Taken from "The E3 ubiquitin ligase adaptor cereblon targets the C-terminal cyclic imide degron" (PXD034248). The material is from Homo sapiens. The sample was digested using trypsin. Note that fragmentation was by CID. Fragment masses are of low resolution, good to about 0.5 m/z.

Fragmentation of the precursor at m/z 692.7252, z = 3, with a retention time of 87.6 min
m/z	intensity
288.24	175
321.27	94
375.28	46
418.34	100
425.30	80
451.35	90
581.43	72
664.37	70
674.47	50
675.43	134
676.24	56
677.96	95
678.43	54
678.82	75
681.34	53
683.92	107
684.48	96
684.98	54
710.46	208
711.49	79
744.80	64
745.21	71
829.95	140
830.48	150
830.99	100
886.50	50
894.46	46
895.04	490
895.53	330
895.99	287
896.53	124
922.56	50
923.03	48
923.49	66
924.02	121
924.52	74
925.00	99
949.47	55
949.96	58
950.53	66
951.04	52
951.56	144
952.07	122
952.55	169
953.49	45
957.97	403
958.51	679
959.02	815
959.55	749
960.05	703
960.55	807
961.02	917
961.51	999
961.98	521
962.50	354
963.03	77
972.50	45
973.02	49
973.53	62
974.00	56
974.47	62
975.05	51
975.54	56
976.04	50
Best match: (tmtpro)-LYEWTTEK(tmtpro)ELR
Confidence in the match: 0.99
Mods: a TMTpro tag on the N-terminus and a TMTpro tag on K8
Formula: C83[13C]14H152N18[15N]4O27
Theoretical neutral mass: 2075.1548 Da
Explained intensity: 13%
Source protein: DNA damage-binding protein 1 (DDB1, Q16531)
Position in protein: 890-900
Protein's organism: Homo sapiens
Precursor neutral mass: 2075.154 Da
Residues the ladder does not order: W4-E7, K8-E9
Peak annotations: 288.24: y2 | 418.34: b1 | 425.30: y4^2 | 581.43: b2 | 683.92: y8^2 | 710.46: b3 | 711.49: b3 isotope | 829.95: y10^2 | 895.04: b9^2 | 951.56: b10^2